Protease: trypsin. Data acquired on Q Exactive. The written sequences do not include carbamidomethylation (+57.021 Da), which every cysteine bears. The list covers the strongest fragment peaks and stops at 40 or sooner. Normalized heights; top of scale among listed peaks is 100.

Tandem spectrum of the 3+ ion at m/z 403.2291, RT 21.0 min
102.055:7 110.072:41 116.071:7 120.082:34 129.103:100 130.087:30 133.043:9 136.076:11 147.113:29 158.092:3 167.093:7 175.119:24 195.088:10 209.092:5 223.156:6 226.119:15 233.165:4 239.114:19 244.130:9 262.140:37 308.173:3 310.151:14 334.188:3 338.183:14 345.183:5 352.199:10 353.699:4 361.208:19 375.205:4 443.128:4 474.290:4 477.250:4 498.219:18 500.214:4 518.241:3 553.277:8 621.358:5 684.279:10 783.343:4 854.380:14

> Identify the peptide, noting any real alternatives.
TKDKNFIVDK
Chance of being right: 99%
Other candidates: -

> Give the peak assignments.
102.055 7 none
110.072 41 none
116.071 7 none
120.082 34 imm. F
129.103 100 y1-18
130.087 30 y1-17
133.043 9 none
136.076 11 none
147.113 29 y1
158.092 3 none
167.093 7 none
175.119 24 none
195.088 10 none
209.092 5 none
223.156 6 none
226.119 15 none
233.165 4 none
239.114 19 none
244.130 9 y2-18
262.140 37 y2
308.173 3 none
310.151 14 none
334.188 3 none
338.183 14 none
345.183 5 b3
352.199 10 none
353.699 4 none
361.208 19 y3
375.205 4 internal NFI
443.128 4 none
474.290 4 y4
477.250 4 none
498.219 18 none
500.214 4 none
518.241 3 none
553.277 8 none
621.358 5 y5
684.279 10 none
783.343 4 none
854.380 14 none
Looks chimeric with: ITHAVGECYR [z=3] - 175.119 (y1), 338.183 (y2), 352.199 (b3), 684.279 (y5), 783.343 (y6), 854.380 (y7)